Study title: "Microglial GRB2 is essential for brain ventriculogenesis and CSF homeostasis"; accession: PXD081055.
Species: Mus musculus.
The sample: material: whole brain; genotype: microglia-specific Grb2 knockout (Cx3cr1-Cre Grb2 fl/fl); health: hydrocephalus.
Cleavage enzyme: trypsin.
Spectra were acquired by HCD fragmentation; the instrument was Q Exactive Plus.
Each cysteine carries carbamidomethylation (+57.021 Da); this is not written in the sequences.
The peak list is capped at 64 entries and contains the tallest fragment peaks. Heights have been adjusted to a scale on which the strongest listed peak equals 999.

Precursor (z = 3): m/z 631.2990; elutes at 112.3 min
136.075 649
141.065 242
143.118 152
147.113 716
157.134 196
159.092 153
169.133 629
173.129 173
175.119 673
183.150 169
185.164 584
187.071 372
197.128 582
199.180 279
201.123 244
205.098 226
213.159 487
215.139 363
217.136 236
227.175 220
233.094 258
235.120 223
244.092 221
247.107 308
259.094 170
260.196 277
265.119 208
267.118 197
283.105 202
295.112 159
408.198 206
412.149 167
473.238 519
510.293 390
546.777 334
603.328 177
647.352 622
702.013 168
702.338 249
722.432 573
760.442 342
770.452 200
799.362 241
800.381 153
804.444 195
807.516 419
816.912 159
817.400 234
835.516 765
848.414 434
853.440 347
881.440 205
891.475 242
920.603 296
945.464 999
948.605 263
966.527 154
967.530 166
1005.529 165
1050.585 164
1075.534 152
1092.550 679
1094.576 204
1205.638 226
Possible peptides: {"AGEGNEEISNMIHSYIK": "99%"}
Mods: none
Molecular formula: C80H126N22O29S
Calculated mass: 1890.8782 Da
Precursor mass error: -1.6 ppm
Share of listed intensity explained: 26%
Backbone bonds with an ion: 9 of 16
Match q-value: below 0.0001
Taxon: Mus musculus
Stretches of unproven order: A1-E7, S14-Y15
Assigned peaks: 147.113 (y_1); 1092.550 (y_9); 136.075 (imm(Y)); 647.352 (y_5); 510.293 (y_4); 760.442 (y_6); 546.777 (y_9^2); 260.196 (y_2); 891.475 (y_7); 1205.638 (y_10); 244.092 (int(GEG)); 603.328 (y_10^2); 412.149 (b_5-NH3); 1005.529 (y_8); 1075.534 (y_9-NH3)